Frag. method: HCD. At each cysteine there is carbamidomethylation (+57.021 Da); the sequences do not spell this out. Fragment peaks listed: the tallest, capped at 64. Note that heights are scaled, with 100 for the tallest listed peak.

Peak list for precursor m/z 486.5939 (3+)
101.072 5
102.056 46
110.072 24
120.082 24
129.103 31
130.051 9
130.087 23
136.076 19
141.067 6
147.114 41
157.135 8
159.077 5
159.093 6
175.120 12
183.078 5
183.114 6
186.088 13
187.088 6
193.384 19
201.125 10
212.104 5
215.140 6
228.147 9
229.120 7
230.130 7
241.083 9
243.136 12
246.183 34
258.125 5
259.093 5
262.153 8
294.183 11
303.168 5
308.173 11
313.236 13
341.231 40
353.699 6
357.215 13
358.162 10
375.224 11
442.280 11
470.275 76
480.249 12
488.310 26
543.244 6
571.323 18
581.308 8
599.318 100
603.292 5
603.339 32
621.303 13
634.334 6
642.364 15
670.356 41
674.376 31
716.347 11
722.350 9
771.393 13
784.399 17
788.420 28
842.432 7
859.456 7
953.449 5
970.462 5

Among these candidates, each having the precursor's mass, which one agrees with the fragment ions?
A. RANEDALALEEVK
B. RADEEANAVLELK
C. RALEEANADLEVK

C: RALEEANADLEVK. b and y ions with a match: 4 for A, 2 for B and 15 for C.

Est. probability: 0.99
Peak labels:
m/z 147.11: y1+ +K
m/z 246.18: y2+ +V
m/z 375.22: y3+ +E
m/z 488.31: y4+ +L
m/z 603.34: y5+ +D
m/z 674.38: y6+ +A
m/z 788.42: y7+ +N
m/z 859.46: y8+ +A
m/z 228.15: b2+ +RA
m/z 341.23: b3+ +L
m/z 470.28: b4+ +E
m/z 599.32: b5+ +E
m/z 670.36: b6+ +A
m/z 784.40: b7+ +N
m/z 970.46: b9+ +AD
m/z 129.10: y1-H2O+
m/z 130.09: y1-NH3+
m/z 357.22: y3-H2O+
m/z 771.39: y7-NH3+
m/z 842.43: y8-NH3+
m/z 581.31: b5-H2O+
m/z 313.24: a3+
m/z 442.28: a4+
m/z 571.32: a5+
m/z 642.36: a6+
m/z 186.09: internal-AN
m/z 201.13: internal-DL-CO
m/z 215.14: internal-LE-CO
m/z 229.12: internal-DL
m/z 241.08: internal-EE-H2O
m/z 243.14: internal-LE
m/z 259.09: internal-EE
m/z 358.16: internal-DLE
m/z 102.06: Imm-E